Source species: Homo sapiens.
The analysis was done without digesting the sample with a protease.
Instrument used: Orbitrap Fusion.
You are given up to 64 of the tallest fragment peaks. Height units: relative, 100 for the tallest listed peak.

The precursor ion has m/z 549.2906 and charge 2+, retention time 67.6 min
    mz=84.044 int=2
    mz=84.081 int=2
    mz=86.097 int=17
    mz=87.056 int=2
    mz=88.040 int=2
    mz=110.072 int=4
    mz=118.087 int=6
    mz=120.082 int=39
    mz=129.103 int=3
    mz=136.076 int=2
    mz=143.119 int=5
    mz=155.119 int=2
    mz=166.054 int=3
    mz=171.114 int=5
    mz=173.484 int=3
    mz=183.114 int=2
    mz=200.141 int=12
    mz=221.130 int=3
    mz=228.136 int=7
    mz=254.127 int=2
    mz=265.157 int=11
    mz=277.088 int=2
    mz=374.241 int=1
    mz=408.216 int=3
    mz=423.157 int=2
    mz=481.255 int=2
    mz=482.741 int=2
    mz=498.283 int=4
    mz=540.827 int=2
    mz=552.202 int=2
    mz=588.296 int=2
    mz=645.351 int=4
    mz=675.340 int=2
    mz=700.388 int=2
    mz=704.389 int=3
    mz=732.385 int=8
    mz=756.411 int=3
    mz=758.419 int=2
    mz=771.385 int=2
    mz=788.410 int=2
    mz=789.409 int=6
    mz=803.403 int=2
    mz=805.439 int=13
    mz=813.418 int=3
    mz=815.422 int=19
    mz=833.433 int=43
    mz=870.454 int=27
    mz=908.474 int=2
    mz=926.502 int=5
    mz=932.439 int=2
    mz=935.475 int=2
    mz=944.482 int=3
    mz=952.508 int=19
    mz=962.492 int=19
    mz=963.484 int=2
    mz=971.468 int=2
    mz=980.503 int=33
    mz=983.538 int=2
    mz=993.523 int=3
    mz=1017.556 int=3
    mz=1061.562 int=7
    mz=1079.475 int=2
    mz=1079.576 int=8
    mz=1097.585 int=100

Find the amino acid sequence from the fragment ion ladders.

Precursor m/z 549.2906, charge 2+, neutral mass 1096.567 Da.

y series, read from the C-terminus, starting from water plus a proton (19.018):
y1 118.087: +99.069 = V
y2 265.157: +147.070 = F
y? 756.411: +491.254 = a gap (residues unknown)
y? 870.454: +114.043 = N
y? 983.538: +113.084 = L/I
Remainder from the last y ion to MH+: 114.04 = N

The b ions, taken from the N-terminus, build up from a proton (1.007):
b2 228.136: +227.129 = possibly A + R, or L/I + N, or Q + V (order not shown)
b4 498.283: +270.147 = possibly N + R (order not shown)
b5 645.351: +147.068 = F
b6 732.385: +87.034 = S
b7 833.433: +101.048 = T
b8 980.503: +147.070 = F
MH+ less water exceeds the last b ion by 99.06, corresponding to V

Given the precursor mass, the b ion at 498.283 and the y ion at 756.411 break bonds that are 156.11 apart: R

The peptide assignment is NLNRFSTFV, for which the calculated mass is 1096.567 Da. The masses do not tell L from I, so that choice is not read from the ladders.

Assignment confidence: secure, 99%
Explained peaks: 118.087 = y1 +V, 265.157 = y2 +F, 756.411 = y6, 870.454 = y7 +N, 983.538 = y8 +L, 228.136 = b2 +NL, 498.283 = b4 +NR, 645.351 = b5 +F, 732.385 = b6 +S, 833.433 = b7 +T, 980.503 = b8 +F, 481.255 = b4-NH3, 815.422 = b7-H2O, 408.216 = b7-H2O^2, 962.492 = b8-H2O, 963.484 = b8-NH3, 87.056 = a1, 200.141 = a2, 704.389 = a6, 805.439 = a7, 952.508 = a8, 1097.585 = prec, 86.097 = imm L/I, 120.082 = imm F
Likely also present: VALDFEQEM(+15.99), charge 2, m/z 549.25; its peaks: 166.054 = y1, 171.114 = b2, 423.157 = y3, 552.202 = y4, 675.340 = b6, 803.403 = b7, 932.439 = b8